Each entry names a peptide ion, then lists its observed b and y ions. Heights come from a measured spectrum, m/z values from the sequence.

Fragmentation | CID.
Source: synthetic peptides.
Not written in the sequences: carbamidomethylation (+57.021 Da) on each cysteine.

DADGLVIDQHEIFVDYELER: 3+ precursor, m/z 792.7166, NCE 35
302.098: 3% b3, 304.162: 4% y2, 355.179: 2% y5++, 359.120: 3% b4, 412.693: 1% y6++,
417.246: 7% y3, 462.227: 5% y7++, 472.204: 19% b5, 532.754: 2% b10++, 535.761: 10% y8++,
546.288: 9% y4, 571.272: 18% b6, 592.303: 3% y9++, 597.275: 16% b11++, 653.817: 31% b12++,
656.825: 3% y10++, 684.356: 15% b7, 709.352: 22% y5, 725.354: 8% y11++, 727.352: 38% b13++,
776.886: 26% b14++, 824.378: 45% y6, 834.399: 10% b15++, 846.897: 41% y13++, 903.439: 91% y14++,
915.931: 7% b16++, 923.447: 27% y7, 927.442: 3% b9, 952.973: 100% y15++, 980.452: 10% b17++,
1009.515: 10% y16++, 1036.994: 12% b18++, 1038.026: 28% y17++, 1064.501: 1% b10, 1070.515: 44% y8,
1095.539: 25% y18++, 1101.516: 7% b19++, 1131.058: 1% y19++, 1183.599: 2% y9, 1193.543: 6% b11,
1306.627: 10% b12, 1453.696: 1% b13, 1552.764: 1% b14

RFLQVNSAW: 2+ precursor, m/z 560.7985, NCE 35
205.097: 45% y1, 273.163: 3% b4++, 276.134: 8% y2, 363.166: 4% y3, 417.261: 6% b3,
423.235: 4% b7++, 458.754: 14% b8++, 477.209: 9% y4, 545.319: 12% b4, 576.278: 6% y5,
644.388: 18% b5, 704.336: 4% y6, 758.431: 11% b6, 817.420: 1% y7, 845.463: 9% b7,
916.500: 100% b8

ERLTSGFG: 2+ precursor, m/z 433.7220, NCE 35
223.108: 14% y2, 280.129: 6% y3, 286.151: 5% b2, 294.161: 1% b5++, 322.672: 2% b6++,
367.161: 9% y4, 369.201: 3% y7++, 396.206: 100% b7++, 399.235: 4% b3, 468.209: 3% y5,
500.283: 9% b4, 581.293: 5% y6, 587.315: 9% b5, 644.336: 20% b6, 791.405: 2% b7

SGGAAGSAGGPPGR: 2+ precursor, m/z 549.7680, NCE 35
202.082: 7% b3, 232.140: 3% y2, 273.119: 12% b4, 329.193: 6% y3, 344.156: 24% b5,
401.178: 5% b6, 413.712: 4% y10++, 426.246: 63% y4, 449.230: 6% y11++, 477.741: 11% y12++,
483.267: 31% y5, 488.210: 10% b7, 506.252: 5% y13++, 540.289: 100% y6, 559.247: 6% b8,
611.326: 33% y7, 616.269: 8% b9, 673.290: 30% b10, 698.358: 22% y8, 755.379: 86% y9,
770.343: 3% b11, 826.417: 33% y10, 867.396: 2% b12, 924.417: 2% b13

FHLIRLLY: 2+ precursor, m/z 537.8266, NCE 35
182.081: 4% y1, 285.135: 71% b2, 295.165: 2% y2, 334.206: 2% b5++, 390.748: 18% b6++,
398.219: 33% b3, 408.249: 3% y3, 447.290: 89% b7++, 464.292: 39% y7++, 511.303: 4% b4,
564.350: 11% y4, 667.404: 4% b5, 677.434: 36% y5, 780.488: 7% b6, 790.519: 100% y6,
893.572: 8% b7

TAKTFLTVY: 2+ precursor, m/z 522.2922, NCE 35
173.092: 5% b2, 182.081: 28% y1, 201.621: 5% b4++, 281.150: 14% y2, 301.187: 12% b3,
382.197: 12% y3, 402.235: 2% b4, 431.755: 50% b8++, 471.768: 3% y8++, 495.281: 6% y4,
549.303: 4% b5, 642.350: 4% y5, 662.387: 27% b6, 743.397: 5% y6, 763.435: 37% b7,
862.503: 100% b8, 871.492: 13% y7

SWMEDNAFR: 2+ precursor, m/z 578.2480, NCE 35
175.119: 3% y1, 274.119: 49% b2, 322.187: 10% y2, 393.224: 5% y3, 405.159: 8% b3,
441.692: 7% y7++, 507.267: 6% y4, 534.202: 10% b4, 622.294: 17% y5, 649.229: 4% b5,
751.337: 42% y6, 763.272: 2% b6, 834.309: 4% b7, 882.377: 100% y7, 981.377: 3% b8

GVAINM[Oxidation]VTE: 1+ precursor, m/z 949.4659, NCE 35
341.218: 2% b4, 348.177: 3% y3, 455.261: 3% b5, 495.212: 12% y4, 602.297: 25% b6,
609.255: 50% y5, 701.365: 100% b7, 722.339: 29% y6, 793.376: 52% y7, 802.413: 77% b8